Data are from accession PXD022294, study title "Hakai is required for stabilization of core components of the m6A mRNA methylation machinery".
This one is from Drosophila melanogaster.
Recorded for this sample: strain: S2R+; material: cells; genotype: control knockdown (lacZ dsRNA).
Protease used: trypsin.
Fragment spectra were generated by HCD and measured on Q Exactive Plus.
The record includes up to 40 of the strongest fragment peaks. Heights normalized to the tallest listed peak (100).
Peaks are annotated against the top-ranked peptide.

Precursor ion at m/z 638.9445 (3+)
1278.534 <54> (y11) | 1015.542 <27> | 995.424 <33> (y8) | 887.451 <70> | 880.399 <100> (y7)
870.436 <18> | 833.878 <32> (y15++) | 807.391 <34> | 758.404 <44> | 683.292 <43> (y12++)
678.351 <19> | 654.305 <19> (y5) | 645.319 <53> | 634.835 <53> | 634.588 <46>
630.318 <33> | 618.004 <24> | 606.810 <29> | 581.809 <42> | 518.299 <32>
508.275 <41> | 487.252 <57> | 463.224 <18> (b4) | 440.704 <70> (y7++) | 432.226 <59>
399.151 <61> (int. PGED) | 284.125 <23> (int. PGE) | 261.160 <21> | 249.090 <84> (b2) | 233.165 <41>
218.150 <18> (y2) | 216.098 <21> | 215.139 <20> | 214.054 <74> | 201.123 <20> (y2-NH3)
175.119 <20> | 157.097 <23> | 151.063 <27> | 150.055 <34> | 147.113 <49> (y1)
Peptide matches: {"TM(ox)LTSSPGEDPEC(nem)HAAK": "99%"}
PTMs: oxidation on M2 and N-ethylmaleimide on C13; Elemental formula: C78H123N21O31S2; Explained intensity: 39%; Backbone bonds with an ion: 9 of 16; Protein: GH01576p (msk, Q86NK4); Protein positions: 723-739; Taxon: Drosophila melanogaster; Precursor neutral mass: 1913.812 Da